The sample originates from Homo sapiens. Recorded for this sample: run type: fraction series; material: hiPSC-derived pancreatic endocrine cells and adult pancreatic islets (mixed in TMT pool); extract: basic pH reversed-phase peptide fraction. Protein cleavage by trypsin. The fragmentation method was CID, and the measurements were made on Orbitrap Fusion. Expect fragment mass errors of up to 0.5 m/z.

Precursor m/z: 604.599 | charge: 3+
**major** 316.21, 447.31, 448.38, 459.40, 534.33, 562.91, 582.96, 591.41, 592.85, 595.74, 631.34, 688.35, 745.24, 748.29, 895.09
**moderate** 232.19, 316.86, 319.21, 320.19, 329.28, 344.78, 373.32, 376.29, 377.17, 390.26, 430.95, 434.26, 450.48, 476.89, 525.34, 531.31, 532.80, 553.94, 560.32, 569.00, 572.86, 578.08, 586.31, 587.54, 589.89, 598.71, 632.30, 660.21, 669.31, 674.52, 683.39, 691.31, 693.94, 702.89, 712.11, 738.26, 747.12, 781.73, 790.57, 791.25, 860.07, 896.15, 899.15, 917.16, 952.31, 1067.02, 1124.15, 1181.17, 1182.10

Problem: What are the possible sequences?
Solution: [TMT6plex]-EGDC[Carbamidomethyl]GFGDGGPSGASGR (prob. 0.99)

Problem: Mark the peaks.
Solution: 631.34 (y7) | 748.29 (b5) | 591.41 (b10++) | 448.38 (b6++) | 316.21 (y7++) | 447.31 (y5) | 562.91 (b9++) | 459.40 (y11++) | 688.35 (y8) | 745.24 (y9) | 534.33 (y6 or b8++) | 319.21 (y3) | 702.89 (b13-H2O++) | 674.52 (b12-H2O++) | 683.39 (b12++) | 712.11 (b13++) | 632.30 (y7 iso1) | 430.95 (y10++) | 344.78 (y8++) | 373.32 (y9++) | 532.80 (y12++) | 691.31 (b4) | 390.26 (y4) | 553.94 (b9-H2O++) | 598.71 (p-H2O+++) | 525.34 (b8-H2O++) | 952.31 (b7) | 531.31 (b3) | 232.19 (y2)

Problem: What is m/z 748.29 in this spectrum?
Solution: m/z 748.29, ion b5, the first 5 residues (EGDCG), charge 1+.

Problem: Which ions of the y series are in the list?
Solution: y2, y3, y4, y5, y7, y8, y9, y10, y11 and y12.